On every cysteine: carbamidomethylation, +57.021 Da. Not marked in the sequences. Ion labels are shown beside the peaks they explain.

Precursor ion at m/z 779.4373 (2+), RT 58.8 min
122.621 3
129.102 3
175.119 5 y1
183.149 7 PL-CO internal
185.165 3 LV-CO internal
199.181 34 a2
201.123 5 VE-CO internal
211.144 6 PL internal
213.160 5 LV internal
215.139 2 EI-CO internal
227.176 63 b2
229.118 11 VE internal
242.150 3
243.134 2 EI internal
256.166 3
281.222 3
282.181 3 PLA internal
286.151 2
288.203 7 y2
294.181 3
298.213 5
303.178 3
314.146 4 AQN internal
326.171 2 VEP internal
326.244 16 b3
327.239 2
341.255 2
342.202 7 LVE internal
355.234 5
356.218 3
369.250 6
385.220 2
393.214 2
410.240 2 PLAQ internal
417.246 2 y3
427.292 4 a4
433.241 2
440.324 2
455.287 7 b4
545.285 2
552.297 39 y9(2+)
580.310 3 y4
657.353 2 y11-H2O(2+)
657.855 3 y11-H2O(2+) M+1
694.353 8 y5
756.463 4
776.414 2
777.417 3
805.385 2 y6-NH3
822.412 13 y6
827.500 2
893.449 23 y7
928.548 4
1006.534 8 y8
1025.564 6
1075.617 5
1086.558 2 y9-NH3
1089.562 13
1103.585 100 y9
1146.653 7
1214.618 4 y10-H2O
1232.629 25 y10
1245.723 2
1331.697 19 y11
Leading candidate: ILVEPLAQNYEIR (prob. 0.99)
Calculated monoisotopic mass: 1556.8562 Da
Precursor mass error: +2.4 ppm
Matched intensity: 81%
Bonds covered: 11 of 12
Neutral mass: 1556.860 Da
Stretches of unproven order: none

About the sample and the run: Species in the dataset: Sulfurospirillum multivorans and Sulfurospirillum cavolei NBRC 109482. Experimental condition: material: cells; extract: crude extract, short SDS gel cleanup. Digestion of the proteins employed trypsin. MS2 spectra: HCD, acquired on Orbitrap Fusion.